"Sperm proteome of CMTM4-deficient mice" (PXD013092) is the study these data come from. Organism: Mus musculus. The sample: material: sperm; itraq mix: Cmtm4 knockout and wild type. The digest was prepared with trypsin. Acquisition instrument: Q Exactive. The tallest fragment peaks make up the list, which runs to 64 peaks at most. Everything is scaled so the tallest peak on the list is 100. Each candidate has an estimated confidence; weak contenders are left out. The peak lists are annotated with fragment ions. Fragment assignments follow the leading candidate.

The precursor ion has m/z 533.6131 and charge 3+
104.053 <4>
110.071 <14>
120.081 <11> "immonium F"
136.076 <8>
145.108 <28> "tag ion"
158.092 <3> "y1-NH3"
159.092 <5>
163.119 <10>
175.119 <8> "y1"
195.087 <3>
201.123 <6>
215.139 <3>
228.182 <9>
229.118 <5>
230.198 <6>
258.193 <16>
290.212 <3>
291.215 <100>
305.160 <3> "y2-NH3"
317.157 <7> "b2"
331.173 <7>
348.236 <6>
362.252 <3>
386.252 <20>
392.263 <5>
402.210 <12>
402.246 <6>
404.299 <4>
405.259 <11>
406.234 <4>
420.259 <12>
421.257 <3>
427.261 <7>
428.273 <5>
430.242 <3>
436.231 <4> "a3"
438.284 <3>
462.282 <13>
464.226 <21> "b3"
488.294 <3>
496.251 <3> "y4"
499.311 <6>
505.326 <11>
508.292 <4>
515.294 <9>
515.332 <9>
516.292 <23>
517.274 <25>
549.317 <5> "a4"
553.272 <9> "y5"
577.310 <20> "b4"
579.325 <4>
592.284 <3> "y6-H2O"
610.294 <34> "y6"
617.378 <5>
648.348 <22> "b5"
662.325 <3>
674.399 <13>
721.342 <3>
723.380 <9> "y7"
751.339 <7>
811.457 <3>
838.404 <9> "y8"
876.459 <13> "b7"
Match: (+144.10)-GDFIALDLGGSSFR (confidence 0.99)
Mods: an iTRAQ 4-plex tag on the N-terminus
Formula: C69[13C]3H111N18[15N]O22
Monoisotopic mass: 1597.8222 Da
Precursor mass error: -3.0 ppm
Source protein: Hexokinase-1 (Hk1, P17710)
Species: Mus musculus
Observed mass: 1597.817 Da
Residues whose order the peaks leave open: G1-D2, S11-F13